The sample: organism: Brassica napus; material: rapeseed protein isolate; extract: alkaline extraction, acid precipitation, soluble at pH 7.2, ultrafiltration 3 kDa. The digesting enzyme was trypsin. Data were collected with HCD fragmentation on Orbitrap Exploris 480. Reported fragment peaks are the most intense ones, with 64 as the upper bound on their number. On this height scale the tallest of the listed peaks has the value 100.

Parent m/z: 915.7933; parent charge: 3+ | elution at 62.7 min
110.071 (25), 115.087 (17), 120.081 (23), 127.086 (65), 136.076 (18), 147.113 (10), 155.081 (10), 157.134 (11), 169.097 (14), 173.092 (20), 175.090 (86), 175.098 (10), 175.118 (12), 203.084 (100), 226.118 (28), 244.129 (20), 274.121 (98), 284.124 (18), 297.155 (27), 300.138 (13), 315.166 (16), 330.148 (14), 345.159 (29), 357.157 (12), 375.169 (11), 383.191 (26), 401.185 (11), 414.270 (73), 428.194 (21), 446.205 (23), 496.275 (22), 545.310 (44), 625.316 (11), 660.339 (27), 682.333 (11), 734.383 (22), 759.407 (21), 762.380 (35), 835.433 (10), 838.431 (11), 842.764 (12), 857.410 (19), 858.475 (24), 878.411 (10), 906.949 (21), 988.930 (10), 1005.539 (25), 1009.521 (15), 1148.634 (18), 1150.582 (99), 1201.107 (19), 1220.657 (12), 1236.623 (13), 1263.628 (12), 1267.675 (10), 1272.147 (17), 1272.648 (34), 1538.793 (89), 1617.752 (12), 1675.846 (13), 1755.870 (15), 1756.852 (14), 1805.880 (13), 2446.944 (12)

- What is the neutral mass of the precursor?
  Multiplying (m/z − 1.00728) by 3 gives a neutral mass of 2744.358 Da.

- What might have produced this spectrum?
  AMAATPADVIEHPSSYVFVVDMPGIK
Match confidence: 99%

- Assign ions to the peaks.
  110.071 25 imm H
115.087 17 none
120.081 23 imm F
127.086 65 PG-CO internal
136.076 18 imm Y
147.113 10 y1
155.081 10 PG internal
157.134 11 none
169.097 14 PA internal
173.092 20 AT internal
175.090 86 a2
175.098 10 none
175.118 12 none
203.084 100 b2
226.118 28 AAT-H2O internal
244.129 20 AAT internal
274.121 98 b3
284.124 18 PAD internal
297.155 27 none
300.138 13 none
315.166 16 none
330.148 14 none
345.159 29 b4
357.157 12 none
375.169 11 MAAT internal
383.191 26 PADV internal
401.185 11 none
414.270 73 y4
428.194 21 b5-H2O
446.205 23 b5
496.275 22 PADVI internal
545.310 44 y5
625.316 11 PADVIE internal
660.339 27 y6
682.333 11 none
734.383 22 none
759.407 21 y7
762.380 35 none
835.433 10 none
838.431 11 y15++
842.764 12 none
857.410 19 none
858.475 24 y8
878.411 10 none
906.949 21 none
988.930 10 none
1005.539 25 y9
1009.521 15 none
1148.634 18 none
1150.582 99 y21++
1201.107 19 y22++
1220.657 12 none
1236.623 13 y23++
1263.628 12 y24-NH3++
1267.675 10 y11
1272.147 17 y24++
1272.648 34 y24++ isotope
1538.793 89 y14
1617.752 12 none
1675.846 13 y15
1755.870 15 none
1756.852 14 none
1805.880 13 none
2446.944 12 none

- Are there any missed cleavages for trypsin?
  Missed cleavages: none.

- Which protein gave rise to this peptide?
  (rape) hypothetical protein (DARMORV10_C03P06180.1, A0A816I0W9, Brassica napus), residues 40 to 65.

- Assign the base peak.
  m/z 203.084 = b2; the first 2 residues (AM), charge 1+.